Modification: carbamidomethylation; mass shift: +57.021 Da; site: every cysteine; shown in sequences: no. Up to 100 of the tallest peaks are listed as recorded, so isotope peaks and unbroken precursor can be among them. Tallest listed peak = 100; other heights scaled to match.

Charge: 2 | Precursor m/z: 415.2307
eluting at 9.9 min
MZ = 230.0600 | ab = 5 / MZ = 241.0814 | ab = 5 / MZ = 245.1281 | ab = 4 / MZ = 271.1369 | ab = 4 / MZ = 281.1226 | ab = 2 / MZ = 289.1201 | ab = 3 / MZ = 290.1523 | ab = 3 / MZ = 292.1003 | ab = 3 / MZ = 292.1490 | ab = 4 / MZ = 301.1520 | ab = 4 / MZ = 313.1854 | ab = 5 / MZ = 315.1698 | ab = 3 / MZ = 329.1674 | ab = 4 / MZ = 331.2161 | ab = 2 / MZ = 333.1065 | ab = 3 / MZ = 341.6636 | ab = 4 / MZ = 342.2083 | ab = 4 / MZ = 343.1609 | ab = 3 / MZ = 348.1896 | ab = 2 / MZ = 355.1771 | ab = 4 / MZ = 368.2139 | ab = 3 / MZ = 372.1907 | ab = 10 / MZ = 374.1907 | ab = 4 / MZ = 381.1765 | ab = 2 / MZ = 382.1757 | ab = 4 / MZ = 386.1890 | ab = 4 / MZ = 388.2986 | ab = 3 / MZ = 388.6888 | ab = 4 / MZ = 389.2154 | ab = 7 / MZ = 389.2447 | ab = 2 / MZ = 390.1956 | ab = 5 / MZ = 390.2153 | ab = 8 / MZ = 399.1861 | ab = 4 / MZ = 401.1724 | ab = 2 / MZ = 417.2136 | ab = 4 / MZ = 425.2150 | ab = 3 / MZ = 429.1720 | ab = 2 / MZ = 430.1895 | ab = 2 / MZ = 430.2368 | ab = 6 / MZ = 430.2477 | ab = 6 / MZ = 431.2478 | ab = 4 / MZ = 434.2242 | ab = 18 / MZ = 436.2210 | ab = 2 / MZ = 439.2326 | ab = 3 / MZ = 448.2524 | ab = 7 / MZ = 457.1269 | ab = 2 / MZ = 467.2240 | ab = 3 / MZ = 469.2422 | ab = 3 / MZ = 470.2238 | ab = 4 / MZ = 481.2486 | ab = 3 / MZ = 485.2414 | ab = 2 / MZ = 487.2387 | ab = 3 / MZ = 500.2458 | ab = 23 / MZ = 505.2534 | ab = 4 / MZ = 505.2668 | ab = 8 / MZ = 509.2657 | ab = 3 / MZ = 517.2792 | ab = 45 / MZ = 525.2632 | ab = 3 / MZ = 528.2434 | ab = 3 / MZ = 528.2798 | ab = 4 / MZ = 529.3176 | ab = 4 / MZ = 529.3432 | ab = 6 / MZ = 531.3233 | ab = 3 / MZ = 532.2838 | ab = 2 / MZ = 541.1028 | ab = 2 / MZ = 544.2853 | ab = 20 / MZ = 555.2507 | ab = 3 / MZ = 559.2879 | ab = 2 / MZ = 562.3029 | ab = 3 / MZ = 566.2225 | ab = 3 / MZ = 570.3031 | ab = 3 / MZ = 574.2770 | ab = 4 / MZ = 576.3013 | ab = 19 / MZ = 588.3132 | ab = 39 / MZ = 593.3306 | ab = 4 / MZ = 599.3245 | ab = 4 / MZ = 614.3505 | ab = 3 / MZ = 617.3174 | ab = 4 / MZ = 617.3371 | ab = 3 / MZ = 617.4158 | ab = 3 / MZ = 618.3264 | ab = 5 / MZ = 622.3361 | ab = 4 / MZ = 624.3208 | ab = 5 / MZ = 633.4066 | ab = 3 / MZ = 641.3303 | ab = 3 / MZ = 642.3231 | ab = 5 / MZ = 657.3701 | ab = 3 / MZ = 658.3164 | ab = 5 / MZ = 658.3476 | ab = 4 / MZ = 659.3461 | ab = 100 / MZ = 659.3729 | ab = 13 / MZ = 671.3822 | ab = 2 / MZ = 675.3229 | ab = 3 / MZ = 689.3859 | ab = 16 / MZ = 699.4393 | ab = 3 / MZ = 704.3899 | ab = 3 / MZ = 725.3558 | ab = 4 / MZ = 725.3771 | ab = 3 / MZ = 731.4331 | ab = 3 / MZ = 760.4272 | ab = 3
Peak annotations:
* 290.15 = y2 +DR
* 389.22 = y3 +V
* 517.28 = y4 +Q
* 588.31 = y5 +A
* 659.35 = y6 +A
* 313.19 = b4
* 372.19 = y3-NH3
* 500.25 = y4-NH3
* 570.30 = y5-H2O
* 641.33 = y6-H2O
* 642.32 = y6-NH3
* 343.16 = QVD internal
Sequence: AVAAQVDR, 0.95
Modifications: none
Order taken from the database: A1-V2, D7-R8

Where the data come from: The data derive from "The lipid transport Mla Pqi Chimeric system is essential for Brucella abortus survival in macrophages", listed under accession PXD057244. The sample originates from Brucella abortus. The proteins were cleaved with trypsin. These spectra were measured on timsTOF Pro.